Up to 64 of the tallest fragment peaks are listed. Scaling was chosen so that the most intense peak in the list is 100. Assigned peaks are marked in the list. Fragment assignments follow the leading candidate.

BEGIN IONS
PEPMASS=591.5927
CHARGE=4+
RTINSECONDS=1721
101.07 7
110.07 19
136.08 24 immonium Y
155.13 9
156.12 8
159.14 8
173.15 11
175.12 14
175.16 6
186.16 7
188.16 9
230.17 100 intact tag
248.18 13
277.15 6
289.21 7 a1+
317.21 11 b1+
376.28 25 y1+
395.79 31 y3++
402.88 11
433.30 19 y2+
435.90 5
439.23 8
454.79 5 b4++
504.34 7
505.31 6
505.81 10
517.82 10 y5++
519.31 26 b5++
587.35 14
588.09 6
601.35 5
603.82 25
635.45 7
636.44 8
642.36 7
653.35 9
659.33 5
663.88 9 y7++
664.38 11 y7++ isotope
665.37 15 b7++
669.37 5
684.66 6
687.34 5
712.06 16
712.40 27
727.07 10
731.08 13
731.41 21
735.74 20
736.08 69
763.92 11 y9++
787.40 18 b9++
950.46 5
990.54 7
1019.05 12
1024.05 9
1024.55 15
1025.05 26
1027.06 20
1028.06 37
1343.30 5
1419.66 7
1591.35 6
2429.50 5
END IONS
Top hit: [TMT6plex]-SYK[TMT6plex]AEYEEDK[TMT6plex]GK[TMT6plex]
Probability: 99%
PTMs: a TMT 6/10/11-plex tag on the N-terminus, a TMT 6/10/11-plex tag on K3, a TMT 6/10/11-plex tag on K10 and a TMT 6/10/11-plex tag on K12
Precursor error: +9.5 ppm
From protein: Nebulin (Neb, A0A571BF58)
Position in protein: 699-710
Observed mass: 2362.342 Da

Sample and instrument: Skin proteins extracted, FASP trypsin digestion, TMT 10-plex labelling, basic pH reversed-phase stage-tip fractionation into 12 fractions, LC-MS/MS on Q Exactive. Conditions of this sample: organism: Mus musculus; material: skin; treatment: vehicle (propylene glycol, ethanol, water); time: 1 week; fraction: 4. Protease used: trypsin. MS instrument: Q Exactive | fragmentation: HCD.